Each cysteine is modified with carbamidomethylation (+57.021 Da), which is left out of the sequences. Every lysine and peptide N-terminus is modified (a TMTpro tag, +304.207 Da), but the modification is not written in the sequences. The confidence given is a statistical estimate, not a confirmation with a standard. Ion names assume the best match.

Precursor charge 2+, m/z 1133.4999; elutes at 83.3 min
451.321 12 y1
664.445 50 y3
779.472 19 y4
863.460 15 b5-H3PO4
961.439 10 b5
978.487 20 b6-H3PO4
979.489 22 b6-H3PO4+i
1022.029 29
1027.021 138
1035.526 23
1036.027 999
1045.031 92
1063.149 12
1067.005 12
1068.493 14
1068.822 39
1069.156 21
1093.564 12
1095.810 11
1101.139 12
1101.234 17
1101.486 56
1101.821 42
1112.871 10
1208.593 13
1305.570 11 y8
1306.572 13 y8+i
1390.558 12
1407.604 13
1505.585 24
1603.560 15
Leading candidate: NLFS(+79.97)DDES(+79.97)DDGRK (confidence 90%)
Molecular formula: C76[13C]14H144N20[15N]4O39P2
Calculated monoisotopic mass: 2264.9849 Da
Precursor error: +0.2 ppm
Explained intensity: 10%
Species: Plasmodium falciparum
Observed mass: 2264.985 Da

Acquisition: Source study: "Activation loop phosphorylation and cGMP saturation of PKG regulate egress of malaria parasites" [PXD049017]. The sample was taken from Plasmodium falciparum 3D7. Experimental condition: strain: 3D7; material: schizonts; treatment: compound 2 for 2 h then washout for 15 min; extract: phosphopeptides (SMOAC TiO2 and Fe-NTA), high pH reversed-phase fraction; tmt mix: PKG-GFP control, pkg T695A and pkg T695E lines (rapamycin treated), 3 biological x 2 technical replicates; fraction: 4. The peptides come from proteins digested with trypsin. Acquisition details: instrument Orbitrap Eclipse, fragmentation CID.